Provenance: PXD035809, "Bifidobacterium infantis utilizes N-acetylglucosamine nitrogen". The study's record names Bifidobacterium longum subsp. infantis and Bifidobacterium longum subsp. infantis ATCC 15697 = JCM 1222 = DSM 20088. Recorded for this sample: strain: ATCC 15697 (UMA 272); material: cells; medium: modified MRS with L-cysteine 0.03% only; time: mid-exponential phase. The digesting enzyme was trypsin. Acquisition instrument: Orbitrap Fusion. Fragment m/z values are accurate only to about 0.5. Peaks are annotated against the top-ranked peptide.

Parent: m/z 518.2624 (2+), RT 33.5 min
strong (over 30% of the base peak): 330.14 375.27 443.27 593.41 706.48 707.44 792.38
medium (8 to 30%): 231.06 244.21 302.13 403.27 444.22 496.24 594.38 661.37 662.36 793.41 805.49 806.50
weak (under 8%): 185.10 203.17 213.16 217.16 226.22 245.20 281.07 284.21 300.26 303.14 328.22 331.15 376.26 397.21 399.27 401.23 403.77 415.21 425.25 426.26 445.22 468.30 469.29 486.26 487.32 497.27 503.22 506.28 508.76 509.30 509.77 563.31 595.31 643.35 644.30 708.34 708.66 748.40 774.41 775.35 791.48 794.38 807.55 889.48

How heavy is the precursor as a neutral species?
Mass (neutral) 1034.510 Da, computed as (m/z − 1.00728) × 2.

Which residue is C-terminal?
Lysine, written K.

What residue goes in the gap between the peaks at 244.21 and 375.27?
A gap of 131.06 fits methionine (M), residue mass 131.04.

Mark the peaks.
a2 203.17, y2-H2O 226.22, b2 231.06, y2 244.21, a3 302.13, b3 330.14, y3 375.27, y3 M+1 376.26, y7 2+ 403.27, a4 415.21, b4-H2O 425.25, b4-H2O M+1 426.26, b4 443.27, b4 M+1 444.22, a5 486.26, b5-H2O 496.24, b5-H2O M+1 497.27, precursor-H2O 2+ 509.30, y5 593.41, y5 M+1 594.38, b6-H2O 643.35, b6-H2O M+1 644.30, b6 661.37, b6 M+1 662.36, y6 706.48, y6 M+1 707.44, b7-H2O 774.41, b7-H2O M+1 775.35, b7 792.38, b7 M+1 793.41, y7 805.49, y7 M+1 806.50

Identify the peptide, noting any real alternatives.
1. DDVLAFMPK | very high, 99%

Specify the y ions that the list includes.
y2, y3, y5, y6 and y7.